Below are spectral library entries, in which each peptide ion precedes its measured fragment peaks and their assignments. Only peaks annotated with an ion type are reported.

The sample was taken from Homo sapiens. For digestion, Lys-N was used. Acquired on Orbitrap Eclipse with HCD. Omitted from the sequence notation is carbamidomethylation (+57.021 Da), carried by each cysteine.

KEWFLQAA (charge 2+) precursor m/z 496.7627
120.080,33 "imm(F)"
161.092,66 "y2+"
240.135,10 "b2-H2O+"
242.150,16 "internal-LQ"
258.144,12 "b2+"
271.140,13 "y3-H2O+"
306.157,12 "internal-WF-CO"
334.153,22 "internal-WF"
352.698,8 "b5++"
389.216,11 "internal-FLQ"
444.224,12 "b3+"
447.239,12 "internal-WFL"
463.198,8 "internal-EWF"
573.290,9 "b4-H2O+"
575.295,9 "internal-WFLQ"
591.290,100 "b4+"
676.380,20 "a5+"
704.375,98 "b5+"
832.428,37 "b6+"
Match probability: 0.99